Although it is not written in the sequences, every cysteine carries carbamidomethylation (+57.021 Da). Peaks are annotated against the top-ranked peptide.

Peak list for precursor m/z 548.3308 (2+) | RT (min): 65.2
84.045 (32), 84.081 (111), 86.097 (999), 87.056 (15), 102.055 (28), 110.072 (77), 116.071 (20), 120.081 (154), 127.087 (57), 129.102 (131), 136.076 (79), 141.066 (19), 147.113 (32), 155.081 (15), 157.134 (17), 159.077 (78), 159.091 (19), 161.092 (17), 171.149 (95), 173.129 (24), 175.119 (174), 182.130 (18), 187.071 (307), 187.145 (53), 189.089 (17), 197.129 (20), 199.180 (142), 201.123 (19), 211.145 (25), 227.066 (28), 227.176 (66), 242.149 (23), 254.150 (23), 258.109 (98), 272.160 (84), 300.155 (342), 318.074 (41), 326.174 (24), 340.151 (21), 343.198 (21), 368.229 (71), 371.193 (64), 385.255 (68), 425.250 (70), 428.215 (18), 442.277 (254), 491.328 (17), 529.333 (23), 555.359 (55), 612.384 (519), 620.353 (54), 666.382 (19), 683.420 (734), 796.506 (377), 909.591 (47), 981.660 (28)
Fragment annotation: 175.12 (y1+), 385.26 (y3+), 442.28 (y4+), 555.36 (y5+), 612.38 (y6+), 683.42 (y7+), 796.51 (y8+), 909.59 (y9+), 187.07 (b2+), 300.16 (b3+), 368.23 (y3-NH3+), 425.25 (y4-NH3+), 159.08 (a2+), 272.16 (a3+), 127.09 (internal GP-CO), 155.08 (internal GP), 199.18 (internal II-CO), 211.15 (internal PL), 227.18 (internal II), 242.15 (internal IAG), 84.05 (E-H2O immonium), 86.10 (L/I immonium), 102.06 (E immonium)
Top hit: GEIIAGLGPLR (99%)
Theoretical neutral mass: 1094.6448 Da; Precursor mass error: +2.1 ppm; Cleavages seen: 8 of 10; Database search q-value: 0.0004; Species: Dreissena polymorpha; Precursor neutral mass: 1094.647 Da

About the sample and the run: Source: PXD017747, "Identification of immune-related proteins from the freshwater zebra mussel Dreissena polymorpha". The sample was taken from Dreissena polymorpha. For digestion, trypsin was used. The experiment used Q Exactive HF as its mass spectrometer.